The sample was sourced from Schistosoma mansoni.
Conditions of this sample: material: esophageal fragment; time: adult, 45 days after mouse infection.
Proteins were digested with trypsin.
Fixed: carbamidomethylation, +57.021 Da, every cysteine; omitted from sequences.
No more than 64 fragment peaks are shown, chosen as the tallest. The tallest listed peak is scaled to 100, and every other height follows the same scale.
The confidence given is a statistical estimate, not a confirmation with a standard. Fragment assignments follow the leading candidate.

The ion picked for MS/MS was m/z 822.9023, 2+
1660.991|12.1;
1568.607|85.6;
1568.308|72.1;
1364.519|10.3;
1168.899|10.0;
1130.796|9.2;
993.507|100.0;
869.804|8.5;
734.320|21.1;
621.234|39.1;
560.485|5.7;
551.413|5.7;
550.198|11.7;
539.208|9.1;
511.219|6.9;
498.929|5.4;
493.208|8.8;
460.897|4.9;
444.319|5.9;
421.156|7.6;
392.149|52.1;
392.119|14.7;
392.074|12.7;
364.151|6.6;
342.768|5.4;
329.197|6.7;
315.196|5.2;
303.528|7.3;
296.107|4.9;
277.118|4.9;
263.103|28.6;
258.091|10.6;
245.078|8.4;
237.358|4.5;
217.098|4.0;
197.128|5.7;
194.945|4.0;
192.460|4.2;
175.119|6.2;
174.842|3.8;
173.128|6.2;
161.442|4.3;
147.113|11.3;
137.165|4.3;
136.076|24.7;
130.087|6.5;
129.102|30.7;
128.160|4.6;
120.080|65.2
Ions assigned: 120.080 -> F immonium; 129.102 -> y1-H2O; 130.087 -> y1-NH3; 136.076 -> Y immonium; 147.113 -> y1; 263.103 -> b2; 364.151 -> a3; 392.149 -> b3; 421.156 -> int. PCY; 444.319 -> y4; 511.219 -> a4; 539.208 -> b4; 550.198 -> int. PCYE; 621.234 -> int. PCYEA; 734.320 -> int. PCYEAI; 993.507 -> y8
Candidates:
1) FDEFLPCYEAILK - confident
Molecular formula: C78H113N15O22S
Calculated monoisotopic mass: 1643.7905 Da
Mass error: -0.3 ppm
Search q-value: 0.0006
Residues the ladder does not order: F1-D2, P6-E9, A10-L12